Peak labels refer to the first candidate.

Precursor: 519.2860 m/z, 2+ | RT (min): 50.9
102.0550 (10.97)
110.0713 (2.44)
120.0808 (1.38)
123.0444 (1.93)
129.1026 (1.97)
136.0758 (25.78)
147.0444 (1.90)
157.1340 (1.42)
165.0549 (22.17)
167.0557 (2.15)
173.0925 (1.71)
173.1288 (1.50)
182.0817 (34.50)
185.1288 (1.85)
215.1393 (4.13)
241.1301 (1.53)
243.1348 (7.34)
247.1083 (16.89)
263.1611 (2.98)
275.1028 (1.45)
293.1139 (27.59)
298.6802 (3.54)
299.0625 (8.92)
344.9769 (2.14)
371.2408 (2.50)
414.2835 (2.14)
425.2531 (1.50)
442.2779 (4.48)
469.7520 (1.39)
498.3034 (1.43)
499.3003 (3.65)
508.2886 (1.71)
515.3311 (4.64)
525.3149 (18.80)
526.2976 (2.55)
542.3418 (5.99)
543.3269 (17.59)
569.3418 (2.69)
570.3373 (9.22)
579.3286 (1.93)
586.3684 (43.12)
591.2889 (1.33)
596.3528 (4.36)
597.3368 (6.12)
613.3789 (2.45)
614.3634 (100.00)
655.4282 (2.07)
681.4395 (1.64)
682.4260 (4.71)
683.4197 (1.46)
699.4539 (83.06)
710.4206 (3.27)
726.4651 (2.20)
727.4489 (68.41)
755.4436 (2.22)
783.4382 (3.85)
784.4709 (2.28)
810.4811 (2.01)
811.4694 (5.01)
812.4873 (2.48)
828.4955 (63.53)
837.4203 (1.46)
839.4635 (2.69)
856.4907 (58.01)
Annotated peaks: 182.0817 y1+, 371.2408 b3+, 442.2779 b4+, 543.3269 b5+, 614.3634 b6+, 727.4489 b7+, 856.4907 b8+, 293.1139 y2-H2O+, 241.1301 b2-NH3+, 425.2531 b4-NH3+, 525.3149 b5-H2O+, 526.2976 b5-NH3+, 263.1611 b5-H2O++, 596.3528 b6-H2O+, 597.3368 b6-NH3+, 298.6802 b6-H2O++, 710.4206 b7-NH3+, 839.4635 b8-NH3+, 414.2835 a4+, 515.3311 a5+, 586.3684 a6+, 699.4539 a7+, 828.4955 a8+, 157.1340 internal-IA-CO, 173.0925 internal-AT, 185.1288 internal-IA, 215.1393 internal-TI, 243.1348 internal-LE, 102.0550 immonium E, 136.0758 immonium Y
Plausible peptides:
1. RTIATALEY, very strong, 99%
Calculated monoisotopic mass: 1036.5553 Da
Error: +2.1 ppm
Intensity explained: 83%
Bond coverage: 6 of 8
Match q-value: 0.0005
Protein match: Biogenesis of lysosome-related organelles complex 1 subunit 1 (BLOC1S1, P78537)
Residues the ladder does not order: R1-I3

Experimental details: The sample was prepared from Homo sapiens. No protease step here; the peptides were measured undigested. Data were collected on Orbitrap Fusion.